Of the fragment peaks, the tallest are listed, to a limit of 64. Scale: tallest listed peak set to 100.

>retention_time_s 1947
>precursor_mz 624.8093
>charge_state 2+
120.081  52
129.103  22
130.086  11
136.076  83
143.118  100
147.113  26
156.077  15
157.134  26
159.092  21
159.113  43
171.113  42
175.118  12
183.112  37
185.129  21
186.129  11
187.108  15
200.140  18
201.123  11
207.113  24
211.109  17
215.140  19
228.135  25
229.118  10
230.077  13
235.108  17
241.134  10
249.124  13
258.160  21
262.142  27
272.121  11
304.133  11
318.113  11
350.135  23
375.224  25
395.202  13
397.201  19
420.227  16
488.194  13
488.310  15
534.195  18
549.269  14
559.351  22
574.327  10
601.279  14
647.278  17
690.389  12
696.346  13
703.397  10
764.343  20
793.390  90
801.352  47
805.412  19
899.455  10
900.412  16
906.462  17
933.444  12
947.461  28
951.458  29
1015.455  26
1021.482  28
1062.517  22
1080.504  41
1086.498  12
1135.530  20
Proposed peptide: LNDTDMAIIDK (firm)
Chemical formula: C52H89N13O20S; Monoisotopic mass: 1247.6068 Da; Intensity explained: 20%; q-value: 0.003; Residues the ladder does not order: none
Annotation:
m/z 129.103: y1-H2O
m/z 130.086: y1-NH3
m/z 147.113: y1
m/z 200.140: a2
m/z 211.109: b2-NH3
m/z 228.135: b2
m/z 262.142: y2
m/z 375.224: y3
m/z 488.310: y4
m/z 559.351: y5
m/z 690.389: y6
m/z 805.412: y7
m/z 906.462: y8
m/z 1021.482: y9
m/z 1135.530: y10

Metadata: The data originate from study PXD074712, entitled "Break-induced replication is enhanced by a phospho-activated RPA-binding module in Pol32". The study covers Escherichia coli and Saccharomyces cerevisiae. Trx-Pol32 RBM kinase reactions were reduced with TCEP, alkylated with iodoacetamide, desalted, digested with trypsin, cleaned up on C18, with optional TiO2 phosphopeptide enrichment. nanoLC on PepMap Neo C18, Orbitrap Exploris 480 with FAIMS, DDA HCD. Recorded for this sample: material: recombinant Trx-Pol32 RBM (aa 248-264) fusion protein expressed in E. coli; treatment: in vitro kinase reaction with TAP-tagged Cdc5. For digestion, trypsin was used. Spectra were recorded on Orbitrap Exploris 480 using HCD fragmentation.